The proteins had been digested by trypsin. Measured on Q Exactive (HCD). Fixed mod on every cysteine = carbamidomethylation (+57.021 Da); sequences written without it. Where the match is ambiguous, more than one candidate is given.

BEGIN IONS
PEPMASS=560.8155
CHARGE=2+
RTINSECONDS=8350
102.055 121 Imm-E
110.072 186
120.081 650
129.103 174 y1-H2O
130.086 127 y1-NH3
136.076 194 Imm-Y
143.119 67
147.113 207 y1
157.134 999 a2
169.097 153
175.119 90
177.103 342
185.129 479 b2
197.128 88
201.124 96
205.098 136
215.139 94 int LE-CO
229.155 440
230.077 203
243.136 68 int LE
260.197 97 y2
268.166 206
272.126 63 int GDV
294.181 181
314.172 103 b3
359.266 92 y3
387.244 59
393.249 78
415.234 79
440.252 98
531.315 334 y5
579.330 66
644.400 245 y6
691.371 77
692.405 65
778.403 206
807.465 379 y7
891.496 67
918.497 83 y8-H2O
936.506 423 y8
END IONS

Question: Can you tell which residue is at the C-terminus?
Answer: The residue is lysine (K).

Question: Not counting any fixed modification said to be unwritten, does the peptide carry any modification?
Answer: The answer is no.

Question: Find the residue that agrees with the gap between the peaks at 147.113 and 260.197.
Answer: gap=113.084; residue=leucine or isoleucine (L/I); residue mass=113.084

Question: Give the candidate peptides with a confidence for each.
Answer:
1) ALEYLGDVLK: firm

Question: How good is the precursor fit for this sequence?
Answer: The theoretical m/z is 560.8161, which gives an error of -1.0 ppm.